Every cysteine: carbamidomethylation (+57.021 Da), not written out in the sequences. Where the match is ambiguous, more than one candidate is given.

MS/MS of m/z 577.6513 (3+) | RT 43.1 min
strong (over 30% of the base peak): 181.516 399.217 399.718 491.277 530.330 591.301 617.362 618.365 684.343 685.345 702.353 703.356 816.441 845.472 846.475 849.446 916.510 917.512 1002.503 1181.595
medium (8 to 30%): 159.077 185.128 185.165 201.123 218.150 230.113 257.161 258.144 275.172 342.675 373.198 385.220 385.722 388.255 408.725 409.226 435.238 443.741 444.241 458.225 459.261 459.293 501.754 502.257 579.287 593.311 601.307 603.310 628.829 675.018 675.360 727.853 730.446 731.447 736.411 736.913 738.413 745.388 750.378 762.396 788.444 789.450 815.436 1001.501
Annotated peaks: 617.362 y6 | 702.353 b8 | 399.718 b9-H2O++ isotope | 845.472 y8 | 399.217 b9-H2O++ | 684.343 b8-H2O | 916.510 y9 | 530.330 y5 | 459.293 y4 | 275.172 y2 | 815.436 b9 | 601.307 b7 | 388.255 y3 | 230.113 internal ASA | 730.446 y7 | 1001.501 b11 | 257.161 y2-H2O | 258.144 y2-NH3 | 342.675 b8-H2O++ | 443.741 b10++
Possible identities:
  TRGASAGTLADLSAALQK (99%)
Modifications: none | Mass error: -0.1 ppm | Bond coverage: 10 of 17 | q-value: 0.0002 | Protein match: Uncharacterized protein (CHLRE_06g275950v5, A0A2K3DNN1) | Protein positions: 518-535 | Neutral mass: 1729.932 Da | Residues the ladder does not order: T1-G7, Q17-K18

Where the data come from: Taxon: Chlamydomonas reinhardtii. Conditions of this sample: strain: CC-4422 (dhc1b-3, mt+); genotype: dhc1b-3 temperature-sensitive dynein-2 heavy chain mutant; material: cilia; treatment: 34 °C for 10 hours, in situ DSSO cross-linking; medium: Tris-acetate-phosphate (TAP); extract: DSSO cross-linked peptides, size exclusion chromatography fraction; fraction: SEC C4. Cleavage enzyme: trypsin. Acquisition instrument: Orbitrap Eclipse.